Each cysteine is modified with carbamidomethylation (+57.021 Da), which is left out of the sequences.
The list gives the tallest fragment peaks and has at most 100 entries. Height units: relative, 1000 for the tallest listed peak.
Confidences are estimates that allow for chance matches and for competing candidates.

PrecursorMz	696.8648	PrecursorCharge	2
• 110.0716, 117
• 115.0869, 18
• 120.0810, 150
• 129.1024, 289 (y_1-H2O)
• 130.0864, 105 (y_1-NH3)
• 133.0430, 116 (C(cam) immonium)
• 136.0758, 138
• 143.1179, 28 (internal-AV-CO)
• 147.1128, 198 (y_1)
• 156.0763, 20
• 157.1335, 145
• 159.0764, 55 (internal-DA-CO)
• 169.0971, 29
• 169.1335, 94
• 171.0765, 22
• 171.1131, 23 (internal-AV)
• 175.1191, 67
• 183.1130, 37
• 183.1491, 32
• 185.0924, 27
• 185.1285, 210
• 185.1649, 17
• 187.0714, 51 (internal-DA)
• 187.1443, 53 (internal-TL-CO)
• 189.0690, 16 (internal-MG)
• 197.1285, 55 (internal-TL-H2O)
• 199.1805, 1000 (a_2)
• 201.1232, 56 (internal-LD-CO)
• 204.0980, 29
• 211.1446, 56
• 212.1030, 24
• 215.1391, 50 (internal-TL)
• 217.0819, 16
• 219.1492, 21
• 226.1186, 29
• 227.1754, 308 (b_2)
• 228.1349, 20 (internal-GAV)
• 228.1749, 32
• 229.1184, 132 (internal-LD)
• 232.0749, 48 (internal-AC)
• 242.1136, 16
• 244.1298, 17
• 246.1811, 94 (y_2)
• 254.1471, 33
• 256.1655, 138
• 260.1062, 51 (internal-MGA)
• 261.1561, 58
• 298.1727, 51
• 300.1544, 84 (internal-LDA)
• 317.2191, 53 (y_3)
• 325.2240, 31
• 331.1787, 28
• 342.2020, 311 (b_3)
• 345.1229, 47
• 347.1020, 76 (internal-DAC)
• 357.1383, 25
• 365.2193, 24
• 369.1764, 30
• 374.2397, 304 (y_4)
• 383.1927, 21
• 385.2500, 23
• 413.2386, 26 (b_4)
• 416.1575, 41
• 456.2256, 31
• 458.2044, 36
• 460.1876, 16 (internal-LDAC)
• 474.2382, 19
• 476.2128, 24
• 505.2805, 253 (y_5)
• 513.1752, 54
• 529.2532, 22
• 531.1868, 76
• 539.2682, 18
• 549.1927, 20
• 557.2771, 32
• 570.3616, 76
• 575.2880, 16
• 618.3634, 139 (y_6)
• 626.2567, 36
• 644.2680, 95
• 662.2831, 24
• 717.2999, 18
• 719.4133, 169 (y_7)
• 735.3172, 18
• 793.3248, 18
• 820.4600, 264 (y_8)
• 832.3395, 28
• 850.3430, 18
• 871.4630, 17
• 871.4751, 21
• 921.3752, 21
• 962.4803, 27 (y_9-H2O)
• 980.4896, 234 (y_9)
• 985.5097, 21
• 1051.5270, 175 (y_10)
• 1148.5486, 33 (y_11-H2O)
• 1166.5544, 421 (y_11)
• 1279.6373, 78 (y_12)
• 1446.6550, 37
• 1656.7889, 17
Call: ILDACTTLMGAVK - 99%
Mods: only the fixed ones | Matched intensity: 67% | Cleavages seen: 12 of 12 | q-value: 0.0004 | Observed mass: 1391.715 Da | Residues whose order the peaks leave open: none

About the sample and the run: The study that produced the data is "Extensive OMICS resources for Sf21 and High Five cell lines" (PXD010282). Species listed for the study: Spodoptera frugiperda and Trichoplusia ni. Sample details: strain: Sf21; material: cells; extract: tryptic peptides, high pH reversed-phase prefractionated; method: MaxQuant Andromeda peak list, HCD FTMS. Proteolytic enzyme: trypsin. Multiply charged fragments may be listed at their singly charged m/z, since the data were charge-deconvoluted.